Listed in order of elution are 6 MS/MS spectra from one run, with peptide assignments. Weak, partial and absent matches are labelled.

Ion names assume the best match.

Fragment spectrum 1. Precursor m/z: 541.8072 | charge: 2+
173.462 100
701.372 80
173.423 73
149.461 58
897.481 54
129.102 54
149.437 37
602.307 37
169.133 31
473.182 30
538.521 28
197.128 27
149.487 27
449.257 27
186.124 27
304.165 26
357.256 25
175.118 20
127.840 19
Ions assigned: 175.118 = y1; 186.124 = b2; 449.257 = y8++; 602.307 = y5; 701.372 = y6; 897.481 = y8
Shortlist:
1) GKPVVAQNNR | 85%
2) something else | 15%
Error: +0.6 ppm | Share of listed intensity explained: 31% | Bonds covered: 4 of 9 | Protein: DNA-directed RNA polymerase subunit beta' (rpoC, Q8RHI7) | Measured neutral mass: 1081.600 Da

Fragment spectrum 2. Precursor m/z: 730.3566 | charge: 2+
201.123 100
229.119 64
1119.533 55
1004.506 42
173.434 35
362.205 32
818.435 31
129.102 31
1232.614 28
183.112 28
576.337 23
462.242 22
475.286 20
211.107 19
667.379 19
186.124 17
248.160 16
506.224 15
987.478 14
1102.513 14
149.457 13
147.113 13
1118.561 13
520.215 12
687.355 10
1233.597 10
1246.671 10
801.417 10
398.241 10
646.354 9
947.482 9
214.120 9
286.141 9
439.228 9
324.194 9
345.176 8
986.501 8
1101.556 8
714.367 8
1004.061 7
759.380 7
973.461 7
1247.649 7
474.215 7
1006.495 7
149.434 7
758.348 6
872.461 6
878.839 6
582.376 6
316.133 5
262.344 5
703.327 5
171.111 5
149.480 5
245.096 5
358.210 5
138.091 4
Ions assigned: nothing assigned
Shortlist: no reliable match
Measured neutral mass: 1458.699 Da
Seems to contain ions of: EVLDGENQTLNTK [z=2] - 147.113 = y1; 229.119 = b2; 248.160 = y2; 362.205 = y3; 475.286 = y4; 576.337 = y5; 818.435 = y7; 947.482 = y8; 1004.506 = y9; 1119.533 = y10; 1232.614 = y11

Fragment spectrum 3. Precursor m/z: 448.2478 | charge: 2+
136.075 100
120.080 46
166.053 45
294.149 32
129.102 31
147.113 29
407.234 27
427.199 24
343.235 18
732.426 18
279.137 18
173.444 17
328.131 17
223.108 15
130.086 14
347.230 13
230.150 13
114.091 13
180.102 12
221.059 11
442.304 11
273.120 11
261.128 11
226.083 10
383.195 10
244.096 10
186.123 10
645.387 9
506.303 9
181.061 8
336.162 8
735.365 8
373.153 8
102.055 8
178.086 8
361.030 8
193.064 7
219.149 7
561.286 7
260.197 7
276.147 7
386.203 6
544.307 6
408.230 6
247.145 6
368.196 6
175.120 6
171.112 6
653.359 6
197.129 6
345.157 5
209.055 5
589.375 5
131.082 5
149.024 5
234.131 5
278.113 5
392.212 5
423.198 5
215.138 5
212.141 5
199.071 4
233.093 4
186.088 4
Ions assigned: 129.102 = y1-H2O; 130.086 = y1-NH3; 136.075 = Imm-Y; 147.113 = y1; 223.108 = a2; 233.093 = b2-H2O; 260.197 = y2; 273.120 = internal SAN; 347.230 = y3; 386.203 = internal SANI; 442.304 = y4-H2O; 645.387 = y6; 732.426 = y7
Shortlist:
1) YSANISLK | 85%
2) something else | 15%
Error: -0.0 ppm | Share of listed intensity explained: 33% | Bonds covered: 5 of 7 | Protein: MORN repeat protein (HMPREF0397_2085, D5RFV0) | Measured neutral mass: 894.481 Da

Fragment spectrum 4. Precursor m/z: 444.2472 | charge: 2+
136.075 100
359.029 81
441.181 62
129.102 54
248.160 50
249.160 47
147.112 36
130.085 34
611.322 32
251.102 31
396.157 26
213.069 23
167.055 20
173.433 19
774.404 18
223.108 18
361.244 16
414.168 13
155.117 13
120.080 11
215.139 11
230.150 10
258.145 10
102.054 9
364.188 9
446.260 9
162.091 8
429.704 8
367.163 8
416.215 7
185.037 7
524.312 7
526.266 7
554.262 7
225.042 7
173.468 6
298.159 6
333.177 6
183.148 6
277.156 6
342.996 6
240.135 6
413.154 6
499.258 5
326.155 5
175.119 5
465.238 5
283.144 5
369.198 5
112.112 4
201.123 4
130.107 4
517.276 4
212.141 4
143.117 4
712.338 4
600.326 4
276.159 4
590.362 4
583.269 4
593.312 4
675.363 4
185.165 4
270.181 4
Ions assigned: 129.102 = y1-H2O; 130.085 = y1-NH3; 130.107 = y1-H2O 13C; 136.075 = Imm-Y; 147.112 = y1; 230.150 = y2-H2O; 248.160 = y2; 249.160 = a2; 277.156 = b2; 361.244 = y3; 364.188 = b3; 396.157 = internal YSY-H2O; 414.168 = internal YSY; 465.238 = internal SYIT; 524.312 = y4; 774.404 = y6
Shortlist:
1) IYSYITK | 90%
Error: -0.2 ppm | Share of listed intensity explained: 45% | Bonds covered: 6 of 6 | Protein: Phophatidylinositol-4-phosphate 5-kinase (HMPREF0397_0610, D5RBM5) | Measured neutral mass: 886.480 Da

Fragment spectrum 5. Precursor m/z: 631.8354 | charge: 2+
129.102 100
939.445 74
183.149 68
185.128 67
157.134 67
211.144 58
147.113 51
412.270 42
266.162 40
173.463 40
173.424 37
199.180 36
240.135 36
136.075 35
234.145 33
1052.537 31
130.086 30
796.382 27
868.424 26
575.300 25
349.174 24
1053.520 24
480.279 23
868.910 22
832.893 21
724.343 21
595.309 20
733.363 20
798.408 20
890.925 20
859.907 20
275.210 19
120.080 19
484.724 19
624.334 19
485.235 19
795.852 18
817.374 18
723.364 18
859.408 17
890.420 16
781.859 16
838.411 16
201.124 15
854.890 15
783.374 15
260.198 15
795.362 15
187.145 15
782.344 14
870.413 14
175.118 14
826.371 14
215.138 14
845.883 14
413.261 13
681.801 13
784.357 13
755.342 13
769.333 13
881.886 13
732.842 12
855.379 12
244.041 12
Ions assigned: nothing assigned
Shortlist: no reliable match
Measured neutral mass: 1261.656 Da

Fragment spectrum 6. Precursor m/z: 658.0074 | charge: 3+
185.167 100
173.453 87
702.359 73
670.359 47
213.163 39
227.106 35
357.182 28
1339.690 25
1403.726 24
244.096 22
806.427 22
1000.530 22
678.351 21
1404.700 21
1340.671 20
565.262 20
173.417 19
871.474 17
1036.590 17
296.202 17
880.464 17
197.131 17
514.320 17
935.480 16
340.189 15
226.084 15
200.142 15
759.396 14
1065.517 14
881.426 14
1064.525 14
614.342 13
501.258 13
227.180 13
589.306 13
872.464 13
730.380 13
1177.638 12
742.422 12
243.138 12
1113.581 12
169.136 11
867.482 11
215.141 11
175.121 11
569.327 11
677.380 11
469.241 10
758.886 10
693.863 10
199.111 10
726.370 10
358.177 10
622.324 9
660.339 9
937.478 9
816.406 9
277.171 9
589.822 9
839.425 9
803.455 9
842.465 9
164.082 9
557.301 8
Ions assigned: 175.121 = y1; 185.167 = a2; 213.163 = b2; 340.189 = internal LPE; 357.182 = internal LEN; 569.327 = b5; 589.306 = y9++; 670.359 = y11-CH4SO++; 702.359 = y11++; 726.370 = internal PEIEEK; 758.886 = y12++; 806.427 = y6; 871.474 = y7-CH4SO; 935.480 = y7; 1064.525 = y8; 1403.726 = y11
Shortlist:
1) VLENLPEIEEKIENM(+15.99)R | 90%
Error: +1.1 ppm | Share of listed intensity explained: 38% | Bonds covered: 8 of 15 | Protein: Lipid-A-disaccharide synthase (lpxB, D5RAK6) | Measured neutral mass: 1971.000 Da

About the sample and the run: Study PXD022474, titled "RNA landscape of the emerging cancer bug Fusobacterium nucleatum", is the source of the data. This sample is of Fusobacterium nucleatum subsp. nucleatum ATCC 23726 origin. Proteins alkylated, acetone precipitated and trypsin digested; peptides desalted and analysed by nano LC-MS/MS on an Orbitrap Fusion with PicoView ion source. Experimental condition: strain: ATCC 23726. Cleaved with trypsin. Spectra were recorded on Orbitrap Fusion using HCD fragmentation.